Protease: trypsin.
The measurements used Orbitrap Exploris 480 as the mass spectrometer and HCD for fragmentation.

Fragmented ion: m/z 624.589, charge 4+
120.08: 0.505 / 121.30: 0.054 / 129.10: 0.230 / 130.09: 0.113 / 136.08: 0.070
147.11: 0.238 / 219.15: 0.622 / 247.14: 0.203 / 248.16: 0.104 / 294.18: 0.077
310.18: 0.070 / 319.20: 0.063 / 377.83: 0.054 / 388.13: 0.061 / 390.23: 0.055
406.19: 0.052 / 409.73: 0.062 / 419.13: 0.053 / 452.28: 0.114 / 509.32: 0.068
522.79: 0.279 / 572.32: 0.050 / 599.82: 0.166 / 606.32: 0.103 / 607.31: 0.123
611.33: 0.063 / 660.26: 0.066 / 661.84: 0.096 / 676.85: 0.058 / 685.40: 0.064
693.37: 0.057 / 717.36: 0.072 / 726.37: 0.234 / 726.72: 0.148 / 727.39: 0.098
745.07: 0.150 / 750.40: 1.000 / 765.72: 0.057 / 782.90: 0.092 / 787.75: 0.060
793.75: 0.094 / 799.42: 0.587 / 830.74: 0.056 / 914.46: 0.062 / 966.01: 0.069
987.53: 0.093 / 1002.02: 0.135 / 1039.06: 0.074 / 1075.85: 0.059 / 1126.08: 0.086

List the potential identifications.
VFASRKELLEYDLQQREAATK (prob. 99%)

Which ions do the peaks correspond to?
- 120.08: Imm-F
- 129.10: y1-H2O
- 130.09: y1-NH3
- 136.08: Imm-Y
- 147.11: y1
- 219.15: a2
- 247.14: b2
- 248.16: y2
- 319.20: y3
- 390.23: y4
- 409.73: b7++
- 522.79: y9++
- 599.82: y20++++
- 661.84: y11++
- 717.36: y12-H2O++
- 726.72: y18+++
- 750.40: y19+++
- 782.90: y13++
- 799.42: y20+++
- 914.46: y8-NH3